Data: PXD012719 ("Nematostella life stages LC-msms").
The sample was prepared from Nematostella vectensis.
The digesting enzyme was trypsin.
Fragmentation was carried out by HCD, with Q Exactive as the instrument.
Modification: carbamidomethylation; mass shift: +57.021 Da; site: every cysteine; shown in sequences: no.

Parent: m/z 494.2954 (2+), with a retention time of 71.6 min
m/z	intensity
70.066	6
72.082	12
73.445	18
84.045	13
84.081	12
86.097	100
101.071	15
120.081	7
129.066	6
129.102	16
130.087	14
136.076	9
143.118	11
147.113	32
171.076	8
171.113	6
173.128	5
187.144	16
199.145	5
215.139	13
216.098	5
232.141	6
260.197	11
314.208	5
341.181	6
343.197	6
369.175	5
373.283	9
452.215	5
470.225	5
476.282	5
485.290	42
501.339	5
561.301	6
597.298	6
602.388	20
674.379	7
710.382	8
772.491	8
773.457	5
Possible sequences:
1. QSGLTQLLK 0.99
Modified residues: none
Molecular formula: C43H78N12O14
Calculated monoisotopic mass: 986.5760 Da
Precursor mass error: +0.2 ppm
Bonds covered: 6 of 8
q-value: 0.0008
Source protein: Oligomycin sensitivity conferral protein (NEMVEDRAFT_v1g94346, A7RV43)
Neutral mass: 986.576 Da
Labelled peaks:
y1 147.113
y2 260.197
y3 373.283
y4 501.339
y5 602.388
y7 772.491
b2 216.098
y1-H2O 129.102
y1-NH3 130.087
b4-NH3 369.175
b5-NH3 470.225
b6-H2O 597.298
b7-H2O 710.382
a1 101.071
p-H2O(2+) 485.290
internal GL-CO 143.118
internal GL 171.113
internal LT-CO 187.144
internal LT 215.139
internal LTQ 343.197
imm. Q-NH3 84.045
imm. K-NH3 84.081
imm. L/I 86.097